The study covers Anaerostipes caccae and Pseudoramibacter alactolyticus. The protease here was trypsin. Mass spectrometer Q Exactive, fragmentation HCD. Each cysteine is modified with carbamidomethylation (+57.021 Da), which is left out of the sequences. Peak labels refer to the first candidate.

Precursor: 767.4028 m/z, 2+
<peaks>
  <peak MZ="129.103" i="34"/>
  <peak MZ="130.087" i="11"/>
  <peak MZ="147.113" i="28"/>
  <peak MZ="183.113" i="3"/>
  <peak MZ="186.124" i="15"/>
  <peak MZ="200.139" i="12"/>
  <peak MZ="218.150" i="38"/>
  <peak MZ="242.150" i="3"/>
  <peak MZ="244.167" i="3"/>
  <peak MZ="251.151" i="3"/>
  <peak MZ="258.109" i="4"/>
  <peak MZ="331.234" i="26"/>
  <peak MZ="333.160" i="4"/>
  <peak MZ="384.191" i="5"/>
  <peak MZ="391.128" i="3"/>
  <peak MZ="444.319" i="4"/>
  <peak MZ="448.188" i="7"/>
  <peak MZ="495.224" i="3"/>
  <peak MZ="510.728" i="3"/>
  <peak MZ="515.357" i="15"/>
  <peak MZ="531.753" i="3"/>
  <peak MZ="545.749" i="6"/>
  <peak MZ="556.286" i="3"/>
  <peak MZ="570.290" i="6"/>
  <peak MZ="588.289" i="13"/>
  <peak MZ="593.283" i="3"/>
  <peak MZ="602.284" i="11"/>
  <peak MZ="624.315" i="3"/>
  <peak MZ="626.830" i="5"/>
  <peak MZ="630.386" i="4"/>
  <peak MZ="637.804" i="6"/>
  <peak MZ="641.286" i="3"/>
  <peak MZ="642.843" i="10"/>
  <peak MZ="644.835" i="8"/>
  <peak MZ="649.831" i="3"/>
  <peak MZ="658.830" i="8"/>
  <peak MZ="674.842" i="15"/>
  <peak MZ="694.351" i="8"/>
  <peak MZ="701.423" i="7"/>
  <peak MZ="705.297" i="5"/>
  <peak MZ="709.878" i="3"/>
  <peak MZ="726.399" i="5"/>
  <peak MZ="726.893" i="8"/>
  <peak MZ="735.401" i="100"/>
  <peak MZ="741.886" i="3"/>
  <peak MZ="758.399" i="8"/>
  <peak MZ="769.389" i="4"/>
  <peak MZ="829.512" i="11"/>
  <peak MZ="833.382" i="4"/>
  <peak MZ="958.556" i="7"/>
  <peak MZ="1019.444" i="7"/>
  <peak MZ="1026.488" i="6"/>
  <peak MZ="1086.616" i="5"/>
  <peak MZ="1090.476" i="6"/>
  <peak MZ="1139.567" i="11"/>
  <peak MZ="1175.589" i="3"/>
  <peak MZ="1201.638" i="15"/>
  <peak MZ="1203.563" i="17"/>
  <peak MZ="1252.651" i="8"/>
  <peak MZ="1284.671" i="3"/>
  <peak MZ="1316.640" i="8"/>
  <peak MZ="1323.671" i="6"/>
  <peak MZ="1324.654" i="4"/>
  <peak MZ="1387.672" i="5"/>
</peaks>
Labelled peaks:
ion	m/z
y1+	147.11
y2+	218.15
y3+	331.23
y4+	444.32
y5+	515.36
y6+	630.39
y7+	701.42
y8+	829.51
y9+	958.56
y10+	1086.62
y11+	1201.64
y12++	674.84
b2+	186.12
b3+	333.16
b4+	448.19
b6+	705.30
b7+	833.38
b9+	1019.44
b10+	1090.48
b10++	545.75
b11+	1203.56
b11++	602.28
b12+	1316.64
b12++	658.83
b13+	1387.67
b13++	694.35
y1-H2O+	129.10
y1-NH3+	130.09
y2-H2O+	200.14
y12-CH4SO++	642.84
b4-CH4SO+	384.19
b6-CH4SO+	641.29
b7-CH4SO+	769.39
b10-CH4SO+	1026.49
b11-CH4SO+	1139.57
b11-H2O++	593.28
b12-CH4SO+	1252.65
b12-H2O++	649.83
parent-CH4SO++	735.40
parent-H2O++	758.40
internal QE	258.11
internal M[Oxidation]DQ	391.13
Proposed peptide: GKM[Oxidation]DQEKADAILAK
Conf.: confident
Close rivals: none close
Modified residues: oxidation on M3 | Theoretical neutral mass: 1532.7868 Da | Precursor error: +2.7 ppm | Matched intensity: 84% | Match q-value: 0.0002 | Protein's organism: Anaerostipes caccae